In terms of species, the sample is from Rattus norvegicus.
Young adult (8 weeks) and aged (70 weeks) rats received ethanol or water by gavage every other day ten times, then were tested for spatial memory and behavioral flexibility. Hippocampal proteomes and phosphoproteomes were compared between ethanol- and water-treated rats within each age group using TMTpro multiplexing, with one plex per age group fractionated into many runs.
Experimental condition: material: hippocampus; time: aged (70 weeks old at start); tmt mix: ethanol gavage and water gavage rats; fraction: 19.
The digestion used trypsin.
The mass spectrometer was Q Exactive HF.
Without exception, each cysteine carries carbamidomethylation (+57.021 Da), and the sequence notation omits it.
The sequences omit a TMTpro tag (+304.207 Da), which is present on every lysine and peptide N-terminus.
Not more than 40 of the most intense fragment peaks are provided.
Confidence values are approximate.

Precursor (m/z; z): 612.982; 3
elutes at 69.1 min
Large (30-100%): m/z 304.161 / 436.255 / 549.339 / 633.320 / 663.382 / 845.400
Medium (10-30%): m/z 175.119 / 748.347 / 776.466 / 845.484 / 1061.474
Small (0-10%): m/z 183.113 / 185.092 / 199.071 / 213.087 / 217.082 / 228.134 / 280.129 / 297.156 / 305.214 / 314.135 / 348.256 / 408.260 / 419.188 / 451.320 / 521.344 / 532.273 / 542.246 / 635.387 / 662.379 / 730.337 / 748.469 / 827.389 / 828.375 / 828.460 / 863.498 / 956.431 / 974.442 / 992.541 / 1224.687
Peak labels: y1 (175.119), y2 (304.161), y3 (419.188), y4 (532.273), y5 (633.320), y6 (748.347), y7 (845.400), y8 (974.442), y9 (1061.474), b1 (436.255), b2 (549.339), b3 (663.382), b4 (776.466), b5 (863.498), b6 (992.541), y6-H2O (730.337), y7-H2O (827.389), y7-NH3 (828.375), y8-H2O (956.431), b5-H2O (845.484), a1 (408.260), a2 (521.344), a3 (635.387), a4 (748.469), PD-CO internal (185.092), SE-H2O internal (199.071), PD internal (213.087), SE internal (217.082), IN internal (228.134), SEP internal (314.135), PDTID internal (542.246), whole tag (305.214)
Proposed sequence: MINLSEPDTIDER
Estimated confidence: high
Mods: only the fixed ones
Chemical formula: C71[13C]7H130N18[15N]2O28S
Share of listed intensity explained: 94%
Bond coverage: 12 of 12
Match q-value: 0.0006
From protein: Plastin 1 (Pls1, A0A0G2QC04)
Protein positions: 168-180
Order not shown by the fragments: none